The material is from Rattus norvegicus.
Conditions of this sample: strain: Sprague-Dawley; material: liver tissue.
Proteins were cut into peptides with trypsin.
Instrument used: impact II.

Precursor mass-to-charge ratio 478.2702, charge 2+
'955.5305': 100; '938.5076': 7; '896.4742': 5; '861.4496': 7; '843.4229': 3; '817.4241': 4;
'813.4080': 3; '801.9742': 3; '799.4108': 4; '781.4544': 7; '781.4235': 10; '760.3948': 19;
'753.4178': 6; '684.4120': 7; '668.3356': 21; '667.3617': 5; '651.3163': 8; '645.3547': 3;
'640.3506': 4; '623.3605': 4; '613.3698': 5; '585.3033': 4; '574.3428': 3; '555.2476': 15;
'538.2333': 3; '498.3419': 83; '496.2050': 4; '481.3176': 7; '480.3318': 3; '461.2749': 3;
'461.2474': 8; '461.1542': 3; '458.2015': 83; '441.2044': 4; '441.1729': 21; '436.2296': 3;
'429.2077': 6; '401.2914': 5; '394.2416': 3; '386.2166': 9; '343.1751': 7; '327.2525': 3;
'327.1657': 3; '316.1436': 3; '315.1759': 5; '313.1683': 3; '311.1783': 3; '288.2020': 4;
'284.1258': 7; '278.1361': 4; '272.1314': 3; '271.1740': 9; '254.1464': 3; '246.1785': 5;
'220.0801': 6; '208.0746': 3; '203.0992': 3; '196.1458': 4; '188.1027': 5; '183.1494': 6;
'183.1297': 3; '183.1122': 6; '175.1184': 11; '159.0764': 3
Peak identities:
175.1184	y1 +R
288.2020	y2 +L
401.2914	y3 +I
498.3419	y4 +P
613.3698	y5 +D
684.4120	y6 +A
272.1314	b2 +RD
343.1751	b3 +A
458.2015	b4 +D
555.2476	b5 +P
668.3356	b6 +I
781.4235	b7 +L
271.1740	y2-NH3
480.3318	y4-H2O
481.3176	y4-NH3
441.1729	b4-NH3
538.2333	b5-NH3
651.3163	b6-NH3
315.1759	a3
955.5305	precursor
284.1258	int. ADP
Plausible peptides:
#1 RDADPILR, very high, 99%
Elemental formula: C40H70N14O13; Mass error: +1.2 ppm; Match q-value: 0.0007; Precursor neutral mass: 954.526 Da; Cleavage: one end was not made by the enzyme